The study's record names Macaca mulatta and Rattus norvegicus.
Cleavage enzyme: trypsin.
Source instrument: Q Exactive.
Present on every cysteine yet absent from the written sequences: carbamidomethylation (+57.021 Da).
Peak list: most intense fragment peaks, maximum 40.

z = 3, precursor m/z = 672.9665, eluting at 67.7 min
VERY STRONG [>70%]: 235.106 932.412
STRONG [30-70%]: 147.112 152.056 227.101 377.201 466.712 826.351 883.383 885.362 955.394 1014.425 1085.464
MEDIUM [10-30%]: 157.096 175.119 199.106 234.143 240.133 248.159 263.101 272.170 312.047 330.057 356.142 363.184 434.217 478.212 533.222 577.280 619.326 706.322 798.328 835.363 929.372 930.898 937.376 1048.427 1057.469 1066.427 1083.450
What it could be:
1. GVDN[+0.9840]GRAPDMAPEEVDESK (0.90)
Modifications: deamidation on N4
Calculated monoisotopic mass: 2015.8742 Da
Precursor mass error: +1.7 ppm
Explained intensity: 48%
Bond coverage: 11 of 18
Observed mass: 2015.878 Da
Explained peaks: y1 (147.112), b2 (157.096), internal PE-CO (199.106), internal PE (227.101), y2 (234.143), internal PEE (356.142), y3 (363.184), y8^2+ (466.712), y4 (478.212), y5 (577.280), y6 (706.322), y7 (835.363), b9 (883.383), y17^2+ (930.898), y8 (932.412), b10 (1014.425), a11 (1057.469), b11 (1085.464)